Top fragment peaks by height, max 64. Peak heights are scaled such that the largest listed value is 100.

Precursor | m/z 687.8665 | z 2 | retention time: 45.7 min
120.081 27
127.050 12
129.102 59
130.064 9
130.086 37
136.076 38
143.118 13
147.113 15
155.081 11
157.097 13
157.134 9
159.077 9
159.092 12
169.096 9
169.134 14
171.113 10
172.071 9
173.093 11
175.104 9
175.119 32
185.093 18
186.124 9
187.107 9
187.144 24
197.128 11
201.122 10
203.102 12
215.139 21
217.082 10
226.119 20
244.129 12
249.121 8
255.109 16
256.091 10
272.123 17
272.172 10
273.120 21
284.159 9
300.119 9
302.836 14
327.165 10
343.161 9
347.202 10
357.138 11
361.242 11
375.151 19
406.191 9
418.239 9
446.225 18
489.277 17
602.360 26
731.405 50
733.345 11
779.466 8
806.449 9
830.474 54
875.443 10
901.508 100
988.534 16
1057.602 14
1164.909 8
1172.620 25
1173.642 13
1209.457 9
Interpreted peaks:
175.104  a2
175.119  y1
185.093  b2-H2O
203.102  b2
226.119  int AAT-H2O
244.129  int AAT
272.123  int DGV
300.119  b3-H2O
343.161  int DGVA
347.202  y3
357.138  b4-H2O
375.151  b4
418.239  y4
489.277  y5
602.360  y6
731.405  y7
830.474  y8
901.508  y9
1057.602  y11
1172.620  y12
ID: TTDGVAVELAATAR, probability 99%
PTMs: none
Theoretical neutral mass: 1373.7151 Da
Bonds covered: 11 of 13
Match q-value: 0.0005
Source protein: Alpha-1,2-mannosidase family protein (AFUA_5G10520, Q4WV22)
Protein positions: 155-168
Observed mass: 1373.718 Da
Order taken from the database: T12-A13

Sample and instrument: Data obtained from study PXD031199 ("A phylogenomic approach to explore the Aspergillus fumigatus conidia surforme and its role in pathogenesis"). Trypsin shaving of the conidial surface of four Aspergillus species (A. fumigatus, A. fischeri, A. oerlinghausenensis, A. lentulus) in resting and swollen (4 h germinated) conidia. The aim is to find surface proteins unique to A. fumigatus. Three biological replicates per species. Digest: trypsin. Recorded on Q Exactive HF.